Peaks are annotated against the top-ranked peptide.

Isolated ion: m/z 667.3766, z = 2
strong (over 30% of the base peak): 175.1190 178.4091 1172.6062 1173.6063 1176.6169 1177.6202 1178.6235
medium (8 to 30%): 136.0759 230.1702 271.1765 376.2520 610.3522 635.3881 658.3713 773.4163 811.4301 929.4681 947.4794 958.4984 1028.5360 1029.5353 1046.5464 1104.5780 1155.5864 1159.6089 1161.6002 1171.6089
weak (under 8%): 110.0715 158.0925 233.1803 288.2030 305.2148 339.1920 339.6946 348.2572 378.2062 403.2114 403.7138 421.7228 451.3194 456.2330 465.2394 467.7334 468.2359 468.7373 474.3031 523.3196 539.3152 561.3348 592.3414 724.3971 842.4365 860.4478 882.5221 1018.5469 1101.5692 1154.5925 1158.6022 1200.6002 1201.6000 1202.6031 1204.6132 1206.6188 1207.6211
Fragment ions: y1 +R 175.1190, y2 +L 288.2030, y4 +SV 474.3031, y5 +S 561.3348, y6 +Y 724.3971, y7 +S 811.4301, y8 +F 958.4984, b1 +(tmtpro)-A 376.2520, b2 +F 523.3196, b3 +S 610.3522, b4 +Y 773.4163, b5 +S 860.4478, b6 +S 947.4794, b7 +V 1046.5464, y1-NH3 158.0925, y2-NH3 271.1765, b3-H2O 592.3414, b5-H2O 842.4365, b6-H2O 929.4681, b7-H2O 1028.5360, a1 348.2572, a7 1018.5469, prec-H2O++ 658.3713, immonium Y 136.0759, tag ion 305.2148, b7-H2O isotope 1029.5353
Proposed sequence: (tmtpro)-AFSYSSVLR - 0.99
PTMs: a TMTpro tag on the N-terminus | Theoretical neutral mass: 1332.7362 Da | Precursor error: +1.8 ppm | Protein match: Zinc finger protein 16 (ZNF16, P17020) | Observed mass: 1332.739 Da | Stretches of unproven order: none

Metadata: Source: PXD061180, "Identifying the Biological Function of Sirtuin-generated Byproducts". The origin of the sample is Homo sapiens. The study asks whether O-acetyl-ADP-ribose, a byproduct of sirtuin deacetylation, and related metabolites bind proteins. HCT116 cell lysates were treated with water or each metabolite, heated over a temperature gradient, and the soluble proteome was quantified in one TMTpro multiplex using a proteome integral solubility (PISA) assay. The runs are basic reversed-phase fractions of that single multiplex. Recorded for this sample: strain: HCT116; material: cell lysate; extract: soluble fraction after 48-58 °C heat gradient; multiplexed treatments: water control, O-acetyl-ADP-ribose, ADP-ribose, nicotinamide, NAD, AMP (1 mM each). The digest was prepared with trypsin. Instrument and fragmentation method: Orbitrap Fusion Lumos, HCD.